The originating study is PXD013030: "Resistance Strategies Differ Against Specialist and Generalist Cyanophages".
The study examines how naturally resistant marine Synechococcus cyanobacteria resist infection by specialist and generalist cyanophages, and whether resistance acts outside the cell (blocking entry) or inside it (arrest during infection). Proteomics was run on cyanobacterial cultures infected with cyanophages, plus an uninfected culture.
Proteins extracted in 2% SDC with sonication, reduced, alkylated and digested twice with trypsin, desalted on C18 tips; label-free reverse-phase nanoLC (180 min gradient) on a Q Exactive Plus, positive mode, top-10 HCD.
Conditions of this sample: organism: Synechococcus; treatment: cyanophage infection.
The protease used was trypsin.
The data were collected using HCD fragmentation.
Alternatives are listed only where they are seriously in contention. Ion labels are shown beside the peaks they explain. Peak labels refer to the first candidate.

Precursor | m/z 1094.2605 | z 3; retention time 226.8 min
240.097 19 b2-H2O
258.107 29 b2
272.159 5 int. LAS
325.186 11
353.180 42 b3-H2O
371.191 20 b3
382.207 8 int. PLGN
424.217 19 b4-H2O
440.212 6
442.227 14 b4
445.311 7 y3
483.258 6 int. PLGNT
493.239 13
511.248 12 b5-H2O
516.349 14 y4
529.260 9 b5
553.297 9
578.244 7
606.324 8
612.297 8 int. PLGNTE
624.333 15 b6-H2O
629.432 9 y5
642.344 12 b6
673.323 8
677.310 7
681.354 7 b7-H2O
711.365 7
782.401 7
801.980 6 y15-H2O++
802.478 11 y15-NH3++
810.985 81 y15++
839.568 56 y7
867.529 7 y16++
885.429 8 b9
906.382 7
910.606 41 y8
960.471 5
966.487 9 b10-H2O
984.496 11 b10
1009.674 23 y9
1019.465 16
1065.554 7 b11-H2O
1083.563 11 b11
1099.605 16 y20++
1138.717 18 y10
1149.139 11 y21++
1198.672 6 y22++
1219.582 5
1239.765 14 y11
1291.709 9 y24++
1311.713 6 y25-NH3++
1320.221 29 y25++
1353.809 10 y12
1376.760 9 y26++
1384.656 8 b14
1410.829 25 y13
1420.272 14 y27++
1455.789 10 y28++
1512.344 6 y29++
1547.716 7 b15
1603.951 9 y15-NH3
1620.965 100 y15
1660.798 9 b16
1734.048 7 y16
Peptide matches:
- EQLASLGGEVVGEDYLPLGNTEVAPIIAK[Carbamidomethyl]IK, probability 65%
- EQLASLGGEVVGEDYLPLGNTEVAPIIAKIK[Carbamidomethyl], probability 5%
Positional isomers that this scan does not fully resolve.